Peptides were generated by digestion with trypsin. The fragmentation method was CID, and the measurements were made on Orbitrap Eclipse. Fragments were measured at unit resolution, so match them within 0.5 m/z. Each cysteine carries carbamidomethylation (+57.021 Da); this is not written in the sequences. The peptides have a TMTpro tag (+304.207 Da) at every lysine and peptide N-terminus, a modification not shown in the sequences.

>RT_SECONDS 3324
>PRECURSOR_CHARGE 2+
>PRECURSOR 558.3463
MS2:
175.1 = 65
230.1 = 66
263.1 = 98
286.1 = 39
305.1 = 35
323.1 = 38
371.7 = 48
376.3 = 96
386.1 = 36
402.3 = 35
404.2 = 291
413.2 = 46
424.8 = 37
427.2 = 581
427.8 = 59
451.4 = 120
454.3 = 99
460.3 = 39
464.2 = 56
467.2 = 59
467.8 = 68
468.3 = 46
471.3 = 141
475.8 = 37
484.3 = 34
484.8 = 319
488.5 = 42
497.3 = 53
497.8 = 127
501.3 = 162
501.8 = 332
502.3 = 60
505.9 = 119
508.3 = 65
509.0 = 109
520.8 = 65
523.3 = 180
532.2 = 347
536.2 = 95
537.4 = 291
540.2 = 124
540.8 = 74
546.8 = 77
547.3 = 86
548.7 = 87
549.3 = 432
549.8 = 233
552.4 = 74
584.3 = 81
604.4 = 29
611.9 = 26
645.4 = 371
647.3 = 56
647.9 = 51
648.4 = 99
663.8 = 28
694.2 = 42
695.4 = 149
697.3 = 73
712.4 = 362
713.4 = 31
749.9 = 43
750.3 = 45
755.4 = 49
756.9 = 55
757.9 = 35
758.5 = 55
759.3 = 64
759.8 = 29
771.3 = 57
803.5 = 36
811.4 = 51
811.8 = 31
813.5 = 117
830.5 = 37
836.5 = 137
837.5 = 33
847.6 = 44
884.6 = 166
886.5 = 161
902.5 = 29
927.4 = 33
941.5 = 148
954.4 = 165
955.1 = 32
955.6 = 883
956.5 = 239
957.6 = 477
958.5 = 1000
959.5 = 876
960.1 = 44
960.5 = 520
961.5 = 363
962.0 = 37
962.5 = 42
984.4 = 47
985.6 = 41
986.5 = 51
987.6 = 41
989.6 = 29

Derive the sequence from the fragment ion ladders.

Neutral mass 1114.678 Da (precursor m/z 558.3463, 2+).

Beginning at water plus a proton (19.018), read the y ions from the C-terminus:
y1 175.1: +156.1 = R
y? 471.3: +296.2 = a gap that this step does not resolve
y? 584.3: +113.0 = L/I
y? 712.4: +128.1 = Q
Delta (MH+ - last y): 403.3 = V with the terminal +304.21

b series (read from the N-terminus; start 1.007, a proton):
b1 404.2: +403.2 = V with the terminal +304.21
b2 532.2: +128.0 = Q
b3 645.4: +113.2 = L/I
b5 813.5: +168.1 = tentatively A + P, order unknown
b6 884.6: +71.1 = A
b7 941.5: +56.9 = G
From the end of the b ladder to the whole peptide (MH+, less water): 156.2 = R

Putting the steps together: VQL[gap 168.1]AGR. This is not a full sequence. Each L may be isoleucine.

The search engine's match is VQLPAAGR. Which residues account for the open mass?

168.1 = PA (calculated 168.090)
The peptide's calculated mass is 1114.678 Da.

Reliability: almost certain
Labelled peaks:
* 175.1 = y1
* 286.1 = y3-NH3
* 376.3 = a1
* 404.2 = b1
* 454.3 = y5-NH3
* 471.3 = y5
* 532.2 = b2
* 549.3 = parent-H2O++
* 584.3 = y6
* 645.4 = b3
* 695.4 = y7-NH3
* 712.4 = y7
* 713.4 = y7 iso1
* 813.5 = b5
* 884.6 = b6
* 941.5 = b7